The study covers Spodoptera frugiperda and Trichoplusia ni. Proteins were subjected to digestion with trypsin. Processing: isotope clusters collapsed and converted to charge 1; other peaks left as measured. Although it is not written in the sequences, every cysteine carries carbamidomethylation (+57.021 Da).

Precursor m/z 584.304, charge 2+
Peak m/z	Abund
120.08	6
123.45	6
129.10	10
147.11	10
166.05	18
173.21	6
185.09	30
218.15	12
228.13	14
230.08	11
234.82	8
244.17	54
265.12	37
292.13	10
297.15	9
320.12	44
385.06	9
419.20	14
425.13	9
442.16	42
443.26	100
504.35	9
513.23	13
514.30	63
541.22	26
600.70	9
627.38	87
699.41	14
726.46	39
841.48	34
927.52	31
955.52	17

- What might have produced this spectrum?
  DPNDVIAPGAAK, 99%

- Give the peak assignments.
  y1-H2O+ = 129.10 | y1+ = 147.11 | a2+ = 185.09 | y2+ = 218.15 | int ND = 230.08 | int APGA = 297.15 | b4-NH3+ = 425.13 | b4+ = 442.16 | y5+ = 443.26 | a5+ = 513.23 | y6+ = 514.30 | b5+ = 541.22 | y7+ = 627.38 | y8+ = 726.46 | y9+ = 841.48 | y10+ = 955.52

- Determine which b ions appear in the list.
  b4 and b5.

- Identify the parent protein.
  RING-type E3 ubiquitin transferase (LOC118268559, A0A9R0D421, Spodoptera frugiperda), residues 420 to 431; number of other genes with the same peptide: 1.

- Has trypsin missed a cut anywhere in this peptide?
  No.